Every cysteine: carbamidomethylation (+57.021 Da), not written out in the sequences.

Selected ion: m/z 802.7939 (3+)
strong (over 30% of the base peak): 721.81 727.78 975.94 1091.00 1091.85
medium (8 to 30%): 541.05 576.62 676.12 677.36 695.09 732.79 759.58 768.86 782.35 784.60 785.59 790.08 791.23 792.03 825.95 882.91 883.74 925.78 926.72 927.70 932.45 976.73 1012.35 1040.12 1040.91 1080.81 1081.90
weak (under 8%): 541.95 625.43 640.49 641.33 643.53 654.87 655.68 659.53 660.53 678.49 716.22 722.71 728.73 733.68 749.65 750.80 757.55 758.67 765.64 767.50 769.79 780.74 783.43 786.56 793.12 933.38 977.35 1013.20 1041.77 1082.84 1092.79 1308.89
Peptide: LLTESVNSVIAQAPPVAQEALKK
Conf.: 99%
PTMs: none; Molecular formula: C107H184N28O34; Calculated monoisotopic mass: 2405.3530 Da; Error: +2.9 ppm; Explained intensity: 42%; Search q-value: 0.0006; Source protein: Dystrophin (DMD, P11532); Precursor neutral mass: 2405.360 Da
Marked peaks: [(541.05, "y10^2"), (576.62, "y11^2"), (625.43, "b6-H2O"), (640.49, "y12^2"), (643.53, "b6"), (676.12, "y13^2"), (727.78, "y21^3"), (732.79, "y14^2"), (757.55, "b7"), (782.35, "y15^2"), (825.95, "y16^2"), (882.91, "y17^2"), (932.45, "y18^2"), (975.94, "y19^2"), (1040.12, "y20^2"), (1080.81, "y10"), (1081.90, "y10 M+1"), (1091.00, "y21^2")]

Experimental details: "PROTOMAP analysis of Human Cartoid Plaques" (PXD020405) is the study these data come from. Organism of origin: Homo sapiens. Experimental condition: material: carotid atherosclerotic plaque tissue; clinical group: carotid atherosclerosis; method: SDS-PAGE in-gel tryptic digest, label-free LC-MS/MS; fraction: gel band 1. Enzyme: trypsin. Note that fragmentation was by CID. Fragment tolerance: 0.5 m/z.